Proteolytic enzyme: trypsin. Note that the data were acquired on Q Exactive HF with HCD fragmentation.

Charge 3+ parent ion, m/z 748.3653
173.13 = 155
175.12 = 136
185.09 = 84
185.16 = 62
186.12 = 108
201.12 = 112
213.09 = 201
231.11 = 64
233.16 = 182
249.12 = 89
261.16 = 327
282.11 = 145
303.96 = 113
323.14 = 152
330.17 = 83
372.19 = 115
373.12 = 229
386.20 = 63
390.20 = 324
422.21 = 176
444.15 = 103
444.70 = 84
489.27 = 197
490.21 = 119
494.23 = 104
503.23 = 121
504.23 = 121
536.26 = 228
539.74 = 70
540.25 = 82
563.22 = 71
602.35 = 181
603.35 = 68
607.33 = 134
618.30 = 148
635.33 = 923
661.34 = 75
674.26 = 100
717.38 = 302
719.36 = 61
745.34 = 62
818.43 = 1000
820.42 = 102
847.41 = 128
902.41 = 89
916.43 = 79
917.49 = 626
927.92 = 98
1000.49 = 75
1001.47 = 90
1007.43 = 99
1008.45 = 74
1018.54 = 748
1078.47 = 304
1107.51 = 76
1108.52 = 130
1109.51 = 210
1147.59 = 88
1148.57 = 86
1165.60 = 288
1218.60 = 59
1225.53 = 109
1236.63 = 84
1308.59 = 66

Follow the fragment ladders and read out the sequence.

The precursor, m/z 748.3653 with charge state 3+, has neutral mass 2242.074 Da.

y-ion series, C-terminus onward, starting at 19.018 (water plus a proton):
y(n) 261.16: +242.14 = a mass that would fit E + L/I, or K + N
y(n) 390.20: +129.04 = E
y(n) 489.27: +99.07 = V
y(n) 602.35: +113.08 = L/I
y(n) 717.38: +115.03 = D
y(n) 818.43: +101.05 = T
y(n) 917.49: +99.06 = V
y(n) 1018.54: +101.05 = T
y(n) 1165.60: +147.06 = F
From the last y ion to the intact peptide (MH+): 1077.48 = residues not identified by this step

Here is the b series, read from the N-terminus and starting from a proton (1.007):
b(n) 323.14: +322.13 = residues not identified by this step
b(n) 422.21: +99.07 = V
b(n) 536.26: +114.05 = N
b(n) 635.33: +99.07 = V
b(n) 847.41: +212.08 = a mass that would fit D + P
b(n) 1007.43: +160.02 = C(+57.02)
b(n) 1078.47: +71.04 = A
b(n) 1225.53: +147.06 = F

Result: <322.13>VNV<212.08>C[Carbamidomethyl]AFTVTDLVE<242.14>, incomplete where a mass is shown. Read L as L or I.

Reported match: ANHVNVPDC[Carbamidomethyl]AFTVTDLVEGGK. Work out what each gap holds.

ANH accounts for the 322.13 gap (calc. 322.139).
PD accounts for the 212.08 gap (calc. 212.080).
GGK accounts for the 242.14 gap (calc. 242.138).
Whole peptide: calculated 2242.069 Da, measured 2242.074.

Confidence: near certain, 99%
Assignments:
m/z 261.16: y3
m/z 390.20: y4
m/z 489.27: y5
m/z 602.35: y6
m/z 717.38: y7
m/z 818.43: y8
m/z 917.49: y9
m/z 1018.54: y10
m/z 1165.60: y11
m/z 323.14: b3
m/z 422.21: b4
m/z 536.26: b5
m/z 635.33: b6
m/z 847.41: b8
m/z 1007.43: b9
m/z 1078.47: b10
m/z 539.74: b10^2+
m/z 1225.53: b11
m/z 186.12: y2-H2O
m/z 372.19: y4-H2O
m/z 1147.59: y11-H2O
m/z 618.30: b6-NH3
m/z 1308.59: b12-H2O
m/z 607.33: a6
m/z 173.13: internal TV-CO
m/z 185.09: internal PD-CO
m/z 201.12: internal TV
m/z 213.09: internal PD
m/z 231.11: internal FT-H2O
m/z 249.12: internal FT
m/z 330.17: internal TDL
m/z 373.12: internal PDC[Carbamidomethyl]
m/z 444.15: internal PDC[Carbamidomethyl]A